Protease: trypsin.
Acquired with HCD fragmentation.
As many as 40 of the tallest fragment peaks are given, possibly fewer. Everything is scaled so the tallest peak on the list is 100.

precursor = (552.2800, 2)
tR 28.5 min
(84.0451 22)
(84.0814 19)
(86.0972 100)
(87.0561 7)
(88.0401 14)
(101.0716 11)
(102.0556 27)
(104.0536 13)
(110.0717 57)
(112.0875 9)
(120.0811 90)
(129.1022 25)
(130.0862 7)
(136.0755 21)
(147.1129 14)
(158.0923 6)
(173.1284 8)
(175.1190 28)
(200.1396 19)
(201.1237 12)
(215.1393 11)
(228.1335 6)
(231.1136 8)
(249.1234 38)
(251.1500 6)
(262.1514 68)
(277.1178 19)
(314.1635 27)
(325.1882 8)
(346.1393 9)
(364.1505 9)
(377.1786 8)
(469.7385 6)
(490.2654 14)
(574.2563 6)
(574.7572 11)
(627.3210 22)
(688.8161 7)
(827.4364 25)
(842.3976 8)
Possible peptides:
  FESLHLDSR, confident, 99%
Chemical formula: C48H74N14O16
Precursor mass error: +4.3 ppm
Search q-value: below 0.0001
Marked peaks: 175.1190 is y1; 262.1514 is y2; 377.1786 is y3; 490.2654 is y4; 627.3210 is y5; 314.1635 is y5^2; 827.4364 is y7; 277.1178 is b2; 364.1505 is b3; 842.3976 is b7; 158.0923 is y1-17; 469.7385 is y8-18^2; 346.1393 is b3-18; 249.1234 is a2; 173.1284 is internal-SL-28; 201.1237 is internal-SL; 251.1500 is internal-LH; 84.0451 is Imm-E-18; 86.0972 is Imm-L/I; 88.0401 is Imm-D; 102.0556 is Imm-E; 110.0717 is Imm-H; 112.0875 is Imm-R-17; 120.0811 is Imm-F